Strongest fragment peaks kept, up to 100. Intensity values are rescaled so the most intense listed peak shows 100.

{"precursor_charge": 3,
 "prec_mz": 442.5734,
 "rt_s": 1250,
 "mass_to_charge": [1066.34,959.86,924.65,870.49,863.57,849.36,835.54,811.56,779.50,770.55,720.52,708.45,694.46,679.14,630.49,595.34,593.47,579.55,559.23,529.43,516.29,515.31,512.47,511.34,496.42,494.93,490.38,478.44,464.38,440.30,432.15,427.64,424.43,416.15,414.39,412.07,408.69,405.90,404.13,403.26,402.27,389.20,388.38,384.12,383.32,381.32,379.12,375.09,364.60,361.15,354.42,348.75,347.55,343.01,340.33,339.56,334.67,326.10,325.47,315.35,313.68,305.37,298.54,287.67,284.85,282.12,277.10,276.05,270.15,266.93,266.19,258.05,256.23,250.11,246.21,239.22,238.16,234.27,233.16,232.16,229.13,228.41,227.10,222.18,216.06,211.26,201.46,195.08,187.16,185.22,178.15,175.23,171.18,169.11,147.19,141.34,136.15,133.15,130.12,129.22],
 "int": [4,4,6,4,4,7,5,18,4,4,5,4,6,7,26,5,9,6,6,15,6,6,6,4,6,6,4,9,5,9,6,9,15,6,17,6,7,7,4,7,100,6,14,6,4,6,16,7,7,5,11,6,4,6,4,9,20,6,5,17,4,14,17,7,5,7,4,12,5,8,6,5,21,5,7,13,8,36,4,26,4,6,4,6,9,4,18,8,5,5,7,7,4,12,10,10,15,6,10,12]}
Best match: THKETVDIPASK
Posterior probability: 0.99
Alternative assignments: n/a
Mods: none
Elemental formula: C57H96N16O20
Precursor mass error: -0.2 ppm
Backbone bonds with an ion: 8 of 11
Protein's organism: Deinococcus radiodurans
Neutral mass: 1324.698 Da
Order taken from the database: T1-H2, K3-E4, T5-V6
Annotated peaks:
- y4, 402.27
- y2, 234.27
- y6, 630.49
- b7, 811.56
- y3, 305.37
- b2, 239.22
- y1-H2O, 129.22
- y1, 147.19
- b4-H2O, 478.44
- y4 isotope, 403.26
- b6++, 348.75
- b8, 924.65
- b4, 496.42
- b9++, 511.34
- a2, 211.26

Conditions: Material from Deinococcus radiodurans R1 = ATCC 13939 = DSM 20539 was analysed. Sample details: strain: R1 (ATCC 13939); material: whole-cell lysate; genotype: wild type; treatment: 8-oxoG-modified RNA bait; medium: TGY; time: harvested at OD600 0.8; extract: RNA affinity pull-down eluate. Proteins were subjected to digestion with trypsin. Fragmentation mode: HCD. Low-resolution MS/MS; allow 0.5 m/z on fragment masses.